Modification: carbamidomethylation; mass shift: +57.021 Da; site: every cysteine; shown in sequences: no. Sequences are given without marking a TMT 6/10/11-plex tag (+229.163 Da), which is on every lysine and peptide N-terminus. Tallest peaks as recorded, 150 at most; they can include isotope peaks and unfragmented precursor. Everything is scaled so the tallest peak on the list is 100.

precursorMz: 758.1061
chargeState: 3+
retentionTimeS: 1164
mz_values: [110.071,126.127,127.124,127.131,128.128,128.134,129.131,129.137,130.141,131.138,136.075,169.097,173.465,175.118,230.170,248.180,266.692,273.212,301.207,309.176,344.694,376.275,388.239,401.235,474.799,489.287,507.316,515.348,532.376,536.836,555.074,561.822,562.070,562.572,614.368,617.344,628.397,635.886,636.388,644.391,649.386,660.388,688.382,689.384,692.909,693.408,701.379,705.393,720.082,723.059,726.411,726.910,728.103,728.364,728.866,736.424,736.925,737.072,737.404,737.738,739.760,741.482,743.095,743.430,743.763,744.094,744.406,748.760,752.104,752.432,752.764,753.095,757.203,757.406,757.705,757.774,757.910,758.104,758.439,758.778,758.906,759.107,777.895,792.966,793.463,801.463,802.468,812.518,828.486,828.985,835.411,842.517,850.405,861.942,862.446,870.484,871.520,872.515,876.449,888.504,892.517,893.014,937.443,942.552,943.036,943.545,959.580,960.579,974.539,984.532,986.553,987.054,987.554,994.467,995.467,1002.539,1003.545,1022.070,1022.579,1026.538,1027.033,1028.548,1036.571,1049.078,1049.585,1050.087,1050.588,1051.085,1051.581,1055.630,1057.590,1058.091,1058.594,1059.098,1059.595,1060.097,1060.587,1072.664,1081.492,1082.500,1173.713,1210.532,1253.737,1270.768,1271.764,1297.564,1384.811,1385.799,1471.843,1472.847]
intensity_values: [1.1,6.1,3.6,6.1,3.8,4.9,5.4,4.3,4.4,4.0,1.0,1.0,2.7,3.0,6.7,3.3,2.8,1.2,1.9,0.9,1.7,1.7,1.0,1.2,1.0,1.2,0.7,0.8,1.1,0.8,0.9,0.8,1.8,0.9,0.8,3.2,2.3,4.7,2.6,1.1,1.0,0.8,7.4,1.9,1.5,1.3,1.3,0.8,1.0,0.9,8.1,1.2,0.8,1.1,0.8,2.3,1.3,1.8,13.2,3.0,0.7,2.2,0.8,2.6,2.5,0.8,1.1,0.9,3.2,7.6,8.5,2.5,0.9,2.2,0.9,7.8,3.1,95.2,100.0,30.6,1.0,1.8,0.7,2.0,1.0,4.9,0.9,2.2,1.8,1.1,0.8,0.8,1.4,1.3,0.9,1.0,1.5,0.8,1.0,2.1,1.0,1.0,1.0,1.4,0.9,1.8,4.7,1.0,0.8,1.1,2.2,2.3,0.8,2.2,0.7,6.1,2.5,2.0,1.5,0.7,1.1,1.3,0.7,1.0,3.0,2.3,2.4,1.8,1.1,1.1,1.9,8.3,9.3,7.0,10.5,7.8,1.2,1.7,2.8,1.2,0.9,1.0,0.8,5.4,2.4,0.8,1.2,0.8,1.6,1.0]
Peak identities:
126.127  tag reporter
127.124  tag reporter
127.131  tag reporter
128.128  tag reporter
128.134  tag reporter
129.131  tag reporter
129.137  tag reporter
130.141  tag reporter
131.138  tag reporter
175.118  y1
230.170  whole tag
266.692  y2++
273.212  a1
301.207  b1
388.239  b2
489.287  b3
515.348  y2-NH3
532.376  y2
536.836  y7++
617.344  b4
635.886  y9++
636.388  y9++ isotope
644.391  y3-NH3
660.388  a5
688.382  b5
689.384  b5 isotope
692.909  y10++
693.408  y10++ isotope
736.424  y11++
736.925  y11++ isotope
752.104  prec-H2O+++
752.432  prec-NH3+++
752.764  prec-NH3+++ isotope
753.095  prec-NH3+++ 2nd isotope
758.104  prec+++
758.439  prec+++ isotope
758.778  prec+++ 2nd isotope
759.107  prec+++ 3rd isotope
792.966  y12++
793.463  y12++ isotope
801.463  b6
802.468  b6 isotope
828.486  y13++
828.985  y13++ isotope
870.484  b7-H2O
871.520  y5-NH3
872.515  y5-NH3 isotope
888.504  b7
892.517  y14++
893.014  y14++ isotope
942.552  y6-NH3
943.036  y15++
943.545  y15++ isotope
959.580  y6
960.579  y6 isotope
974.539  a8
984.532  b8-H2O
986.553  y16++
987.054  y16++ isotope
987.554  y16++ 2nd isotope
1002.539  b8
1003.545  b8 isotope
1055.630  y7-NH3
1072.664  y7
1173.713  y8
1253.737  y9-NH3
1270.768  y9
1271.764  y9 isotope
1384.811  y10
1471.843  y11
1472.847  y11 isotope
Rank 1: ASTQALSNPTLANIEKR
Estimated confidence: 0.99
Formula: C92[13C]8H172N26[15N]2O31
Matched intensity: 70%
Bonds covered: 13 of 16
Source protein: Cytochrome c oxidase polypeptide V (CTHT_0001220, G0RZ05)
Position in protein: 23-39
Peptide ends: one end was not made by the enzyme
Order not shown by the fragments: A12-E15

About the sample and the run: The sample is from Thermochaetoides thermophila. Sample details: strain: CGMCC 3.17990; material: mycelium; medium: CCM medium; time: 3 days growth; temperature: 30, 50 and 55 °C mixed in one TMT set; fraction: 18. For digestion, trypsin was used. Instrument used: Q Exactive Plus. Fragmentation used: HCD.